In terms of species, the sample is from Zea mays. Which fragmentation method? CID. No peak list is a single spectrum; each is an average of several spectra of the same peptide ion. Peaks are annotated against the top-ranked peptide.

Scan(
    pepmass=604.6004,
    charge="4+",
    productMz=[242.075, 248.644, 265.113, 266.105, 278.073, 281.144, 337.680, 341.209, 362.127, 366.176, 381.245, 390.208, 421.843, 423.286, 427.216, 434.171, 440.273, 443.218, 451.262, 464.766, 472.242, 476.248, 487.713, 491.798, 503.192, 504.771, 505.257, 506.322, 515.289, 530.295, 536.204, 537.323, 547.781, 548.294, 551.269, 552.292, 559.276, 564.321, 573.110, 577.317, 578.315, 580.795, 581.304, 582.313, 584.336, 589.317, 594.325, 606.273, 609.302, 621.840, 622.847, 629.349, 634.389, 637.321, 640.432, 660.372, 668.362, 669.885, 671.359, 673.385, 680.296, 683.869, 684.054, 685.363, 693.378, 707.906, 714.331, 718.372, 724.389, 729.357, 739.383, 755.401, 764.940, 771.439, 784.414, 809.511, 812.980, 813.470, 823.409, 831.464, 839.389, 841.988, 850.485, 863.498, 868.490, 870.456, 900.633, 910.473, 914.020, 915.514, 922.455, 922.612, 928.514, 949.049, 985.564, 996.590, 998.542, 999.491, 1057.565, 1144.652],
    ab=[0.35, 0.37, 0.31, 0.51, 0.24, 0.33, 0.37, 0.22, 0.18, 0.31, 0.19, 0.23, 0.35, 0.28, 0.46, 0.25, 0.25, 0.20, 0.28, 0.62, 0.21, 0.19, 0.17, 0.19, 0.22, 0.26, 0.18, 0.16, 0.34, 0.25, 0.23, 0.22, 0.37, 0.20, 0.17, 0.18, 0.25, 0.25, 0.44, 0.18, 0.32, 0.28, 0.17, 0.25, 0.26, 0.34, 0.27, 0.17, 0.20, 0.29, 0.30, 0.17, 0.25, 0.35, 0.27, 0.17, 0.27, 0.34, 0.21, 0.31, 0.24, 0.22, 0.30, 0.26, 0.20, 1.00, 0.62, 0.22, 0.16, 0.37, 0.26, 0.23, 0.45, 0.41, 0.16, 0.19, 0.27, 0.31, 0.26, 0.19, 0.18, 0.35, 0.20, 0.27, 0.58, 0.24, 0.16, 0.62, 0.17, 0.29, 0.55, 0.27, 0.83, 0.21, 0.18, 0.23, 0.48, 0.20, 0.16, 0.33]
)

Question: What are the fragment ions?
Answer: 506.322 y4, 634.389 y5 +Q, 771.439 y6 +H, 868.490 y7 +P, 996.590 y8 +K, 622.847 y10 2+ +TF, 707.906 y12 2+ +GL, 812.980 y14 2+ +PL, 863.498 y15 2+ +T, 914.020 y16 2+ +T, 476.248 b4, 589.317 b5 +L, 870.456 b8-H2O, 813.470 y14 2+ isotope

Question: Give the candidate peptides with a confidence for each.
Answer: LSFQLTTPLGLTFKPHQVFLK
Match confidence: very high

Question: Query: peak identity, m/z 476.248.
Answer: m/z 476.248 corresponds to b4, i.e. the first 4 residues (LSFQ), charge 1+.

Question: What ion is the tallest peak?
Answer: The signal at m/z 707.906 corresponds to y12 2+, namely the last 12 residues (GLTFKPHQVFLK), charge 2+.

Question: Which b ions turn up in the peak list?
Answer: b4 and b5.